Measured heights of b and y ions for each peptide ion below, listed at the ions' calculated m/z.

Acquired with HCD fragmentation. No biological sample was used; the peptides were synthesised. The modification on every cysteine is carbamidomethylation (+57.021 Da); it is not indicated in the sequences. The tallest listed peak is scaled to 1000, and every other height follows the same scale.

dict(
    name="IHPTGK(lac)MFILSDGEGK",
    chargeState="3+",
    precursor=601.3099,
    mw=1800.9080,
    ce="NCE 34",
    m_z=np.array([147.113, 204.134, 251.150, 333.177, 353.174, 353.698, 390.198, 409.716, 419.218, 449.251, 492.752, 505.225, 506.272, 549.294, 592.257, 705.341, 706.388, 776.390, 818.425, 837.429, 965.494, 984.497, 1096.534, 1097.581, 1353.672]),
    relInt=np.array([81, 268, 258, 47, 16, 308, 337, 10, 44, 11, 50, 220, 16, 11, 772, 1000, 392, 10, 383, 624, 187, 465, 43, 109, 11]),
    label=["y1", "y2", "b2", "y3", "y7²⁺", "b6²⁺", "y4", "y8²⁺", "b7²⁺", "b4", "b8²⁺", "y5", "b5", "b9²⁺", "y6", "y7", "b6", "y14²⁺", "y8", "b7", "y9", "b8", "y10", "b9", "y12"]
)

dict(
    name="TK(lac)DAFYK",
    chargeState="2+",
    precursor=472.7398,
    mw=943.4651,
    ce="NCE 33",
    m_z=np.array([147.113, 302.171, 310.176, 417.198, 422.216, 457.245, 488.235, 528.282, 643.309, 843.425]),
    relInt=np.array([1000, 320, 536, 162, 145, 181, 168, 246, 765, 292]),
    label=["y1", "b2", "y2", "b3", "y6²⁺", "y3", "b4", "y4", "y5", "y6"]
)

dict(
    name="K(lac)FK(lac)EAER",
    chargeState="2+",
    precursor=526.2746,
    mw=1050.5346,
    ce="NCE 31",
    m_z=np.array([175.119, 304.162, 348.192, 352.682, 375.199, 426.217, 439.219, 504.241, 548.308, 677.350, 704.357, 851.426]),
    relInt=np.array([512, 62, 134, 11, 195, 65, 25, 397, 76, 36, 1000, 457]),
    label=["y1", "y2", "b2", "y5²⁺", "y3", "y6²⁺", "b6²⁺", "y4", "b3", "b4", "y5", "y6"]
)

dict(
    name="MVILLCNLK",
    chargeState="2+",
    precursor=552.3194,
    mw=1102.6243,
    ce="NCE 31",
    m_z=np.array([147.113, 231.116, 260.197, 324.181, 344.200, 374.240, 380.723, 437.265, 457.284, 486.799, 534.270, 647.354, 760.439, 873.523, 972.591]),
    relInt=np.array([117, 1000, 53, 24, 267, 172, 16, 48, 90, 2, 685, 681, 651, 896, 73]),
    label=["y1", "b2", "y2", "y5²⁺", "b3", "y3", "y6²⁺", "y7²⁺", "b4", "y8²⁺", "y4", "y5", "y6", "y7", "y8"]
)